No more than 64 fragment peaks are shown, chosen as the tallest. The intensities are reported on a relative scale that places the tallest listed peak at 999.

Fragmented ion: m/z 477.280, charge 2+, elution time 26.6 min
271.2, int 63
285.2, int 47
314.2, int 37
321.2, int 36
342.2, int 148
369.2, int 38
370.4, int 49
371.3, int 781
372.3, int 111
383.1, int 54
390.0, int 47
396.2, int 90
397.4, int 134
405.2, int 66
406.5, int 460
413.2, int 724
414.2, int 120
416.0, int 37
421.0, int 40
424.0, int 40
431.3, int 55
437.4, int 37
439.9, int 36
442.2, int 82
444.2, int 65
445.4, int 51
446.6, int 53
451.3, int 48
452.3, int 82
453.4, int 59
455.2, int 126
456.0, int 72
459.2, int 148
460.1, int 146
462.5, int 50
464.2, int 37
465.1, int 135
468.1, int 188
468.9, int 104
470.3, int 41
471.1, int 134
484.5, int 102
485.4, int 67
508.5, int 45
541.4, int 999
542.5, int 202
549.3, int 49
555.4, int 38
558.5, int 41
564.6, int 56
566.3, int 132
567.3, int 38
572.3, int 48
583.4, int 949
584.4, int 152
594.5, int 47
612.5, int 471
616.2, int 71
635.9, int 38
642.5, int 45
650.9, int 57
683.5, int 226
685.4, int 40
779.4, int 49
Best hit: AAQAAGIPVR (99%)
Explained intensity: 67%
Bond coverage: 7 of 9
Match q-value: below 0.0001
Protein: Hydroxymethylglutaryl-CoA lyase, mitochondrial (HMGCL, A0A8C0LXZ1)
Residues: 156-165
Protein's organism: Canis lupus
Observed mass: 952.545 Da
Labelled peaks: y5 541.4; b7 583.4; y3 371.3; b5 413.2; y6 612.5; y8^2 406.5; y7 683.5; y5 M+1 542.5; b7 M+1 584.4; b4 342.2; b7-NH3 566.3; b5 M+1 414.2; y3 M+1 372.3; y4 484.5; b5-NH3 396.2; b6-H2O 452.3; b9 779.4; b6 470.3; a7 555.4; b7-NH3 M+1 567.3; a4 314.2

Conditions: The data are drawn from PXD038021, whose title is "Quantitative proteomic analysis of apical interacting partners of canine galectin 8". Sample origin: Canis lupus familiaris. Sample conditions: treatment: GST-galectin 8 pull-down; extract: apical biotinylation and two-step affinity purification. Protease used: trypsin. Instrument = LTQ Orbitrap Elite; fragmentation = CID. Fragments were measured at unit resolution, so match them within 0.5 m/z.